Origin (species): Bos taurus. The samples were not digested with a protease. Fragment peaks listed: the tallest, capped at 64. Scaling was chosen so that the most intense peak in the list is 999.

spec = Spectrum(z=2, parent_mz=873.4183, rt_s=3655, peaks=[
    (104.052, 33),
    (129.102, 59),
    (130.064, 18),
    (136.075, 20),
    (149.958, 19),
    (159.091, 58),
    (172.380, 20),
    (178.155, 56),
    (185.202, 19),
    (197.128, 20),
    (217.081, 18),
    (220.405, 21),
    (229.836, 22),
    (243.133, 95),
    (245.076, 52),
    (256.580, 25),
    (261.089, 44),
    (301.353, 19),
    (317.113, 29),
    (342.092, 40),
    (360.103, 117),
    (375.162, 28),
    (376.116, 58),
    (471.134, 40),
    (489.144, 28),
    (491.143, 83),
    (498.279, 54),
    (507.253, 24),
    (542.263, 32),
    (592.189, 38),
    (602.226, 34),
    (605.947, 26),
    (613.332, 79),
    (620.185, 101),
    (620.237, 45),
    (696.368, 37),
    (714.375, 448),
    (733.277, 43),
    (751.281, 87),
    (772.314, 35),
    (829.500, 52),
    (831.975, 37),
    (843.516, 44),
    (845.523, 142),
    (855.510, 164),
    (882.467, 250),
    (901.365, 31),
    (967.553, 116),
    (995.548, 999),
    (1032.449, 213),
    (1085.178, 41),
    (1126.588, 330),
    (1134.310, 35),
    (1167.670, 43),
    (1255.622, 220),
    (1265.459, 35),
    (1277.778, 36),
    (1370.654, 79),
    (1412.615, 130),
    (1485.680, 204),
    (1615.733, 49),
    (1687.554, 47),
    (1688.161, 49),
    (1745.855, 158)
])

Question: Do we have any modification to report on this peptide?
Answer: No, none.

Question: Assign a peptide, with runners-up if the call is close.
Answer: IERDVTPAIMEDDEL [99%]

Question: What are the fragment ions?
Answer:
y5: 620.237
y6 +M: 751.281
y9 +PAI: 1032.449
b2 +IE: 243.133
b5 +RDV: 613.332
b6 +T: 714.375
b8 +PA: 882.467
b9 +I: 995.548
b9^2+: 498.279
b10 +M: 1126.588
b11 +E: 1255.622
b12 +D: 1370.654
b13 +D: 1485.680
y5-H2O: 602.226
y6-H2O: 733.277
b6-H2O: 696.368
a9: 967.553
internal ED-CO: 217.081
internal ED: 245.076
internal ME: 261.089
internal EDD-H2O: 342.092
internal EDD: 360.103
internal MED: 376.116
internal EDDE: 489.144
internal MEDD: 491.143
internal PAIME: 542.263
imm. M: 104.052

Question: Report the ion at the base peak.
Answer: It is b9 at m/z 995.548: the first 9 residues (IERDVTPAI), charge 1+.